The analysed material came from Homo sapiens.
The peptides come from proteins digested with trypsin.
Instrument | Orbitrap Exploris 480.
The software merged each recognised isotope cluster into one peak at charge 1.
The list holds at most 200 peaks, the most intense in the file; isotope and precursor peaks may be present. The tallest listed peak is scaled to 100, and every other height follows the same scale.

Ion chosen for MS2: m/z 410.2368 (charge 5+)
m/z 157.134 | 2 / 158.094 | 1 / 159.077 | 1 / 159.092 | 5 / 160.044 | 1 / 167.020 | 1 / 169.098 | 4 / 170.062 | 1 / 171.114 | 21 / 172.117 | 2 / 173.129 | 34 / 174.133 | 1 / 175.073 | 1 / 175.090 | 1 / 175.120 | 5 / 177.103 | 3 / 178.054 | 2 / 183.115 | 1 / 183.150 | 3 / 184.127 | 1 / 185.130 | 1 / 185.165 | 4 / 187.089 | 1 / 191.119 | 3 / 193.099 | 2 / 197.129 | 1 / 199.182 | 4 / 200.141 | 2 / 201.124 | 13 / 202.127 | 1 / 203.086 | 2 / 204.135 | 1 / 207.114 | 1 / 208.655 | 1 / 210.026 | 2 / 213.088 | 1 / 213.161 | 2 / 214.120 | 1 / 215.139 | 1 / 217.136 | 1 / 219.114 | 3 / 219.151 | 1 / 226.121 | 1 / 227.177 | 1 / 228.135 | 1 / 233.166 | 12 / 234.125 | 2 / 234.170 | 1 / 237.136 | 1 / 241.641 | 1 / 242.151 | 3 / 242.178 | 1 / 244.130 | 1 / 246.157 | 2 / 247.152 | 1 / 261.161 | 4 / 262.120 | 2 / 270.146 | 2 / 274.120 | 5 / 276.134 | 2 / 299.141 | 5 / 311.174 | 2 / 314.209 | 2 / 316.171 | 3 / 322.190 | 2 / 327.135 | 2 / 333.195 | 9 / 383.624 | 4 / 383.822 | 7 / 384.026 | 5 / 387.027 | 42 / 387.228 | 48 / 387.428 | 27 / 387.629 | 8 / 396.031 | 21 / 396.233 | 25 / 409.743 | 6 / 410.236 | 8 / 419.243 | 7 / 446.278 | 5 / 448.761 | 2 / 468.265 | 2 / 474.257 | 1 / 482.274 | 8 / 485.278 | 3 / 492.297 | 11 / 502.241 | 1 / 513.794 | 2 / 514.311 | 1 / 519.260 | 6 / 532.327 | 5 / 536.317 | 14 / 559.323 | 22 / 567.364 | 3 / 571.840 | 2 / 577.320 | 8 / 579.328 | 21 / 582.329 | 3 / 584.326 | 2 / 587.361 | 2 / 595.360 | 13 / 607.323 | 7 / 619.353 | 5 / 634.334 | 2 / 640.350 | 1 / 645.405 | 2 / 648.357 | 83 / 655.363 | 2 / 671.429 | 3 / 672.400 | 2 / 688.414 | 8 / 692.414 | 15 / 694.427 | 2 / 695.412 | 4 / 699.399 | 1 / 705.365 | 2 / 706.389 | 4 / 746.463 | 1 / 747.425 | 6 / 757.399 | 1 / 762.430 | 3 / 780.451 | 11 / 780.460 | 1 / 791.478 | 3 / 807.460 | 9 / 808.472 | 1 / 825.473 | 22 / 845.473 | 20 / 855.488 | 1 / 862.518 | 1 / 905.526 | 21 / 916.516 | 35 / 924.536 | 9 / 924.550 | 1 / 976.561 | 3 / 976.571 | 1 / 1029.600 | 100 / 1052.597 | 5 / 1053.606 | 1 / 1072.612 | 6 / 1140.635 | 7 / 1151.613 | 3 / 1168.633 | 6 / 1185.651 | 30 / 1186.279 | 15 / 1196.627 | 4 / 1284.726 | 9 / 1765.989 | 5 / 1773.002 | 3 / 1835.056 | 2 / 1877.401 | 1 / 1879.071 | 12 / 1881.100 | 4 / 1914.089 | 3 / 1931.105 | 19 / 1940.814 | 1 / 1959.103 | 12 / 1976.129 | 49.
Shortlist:
* APIRPDIVNFVHTNLRK(+57.02)	40%
* APIRPDIVNFVH(+57.02)TNLRK	5%
* something unlisted	55%
These differ only in where the modification sits.
Neutral mass: 2046.148 Da
Ion assignments (best match):
m/z 204.135: y1
m/z 587.361: y4
m/z 688.414: y5
m/z 825.473: y6
m/z 924.536: y7
m/z 1185.651: y9
m/z 1284.726: y10
m/z 1765.989: y14
m/z 1879.071: y15
m/z 1976.129: y16
m/z 396.031: y16^5
m/z 169.098: b2
m/z 862.518: b8
m/z 976.561: b9
m/z 807.460: y6-H2O
m/z 1168.633: y9-NH3
m/z 584.326: y9-H2O++
m/z 1959.103: y16-NH3
m/z 410.236: precursor^5
m/z 482.274: internal IRPD
m/z 579.328: internal PIRPD
m/z 692.414: internal PIRPDI
m/z 396.233: y16^5 isotope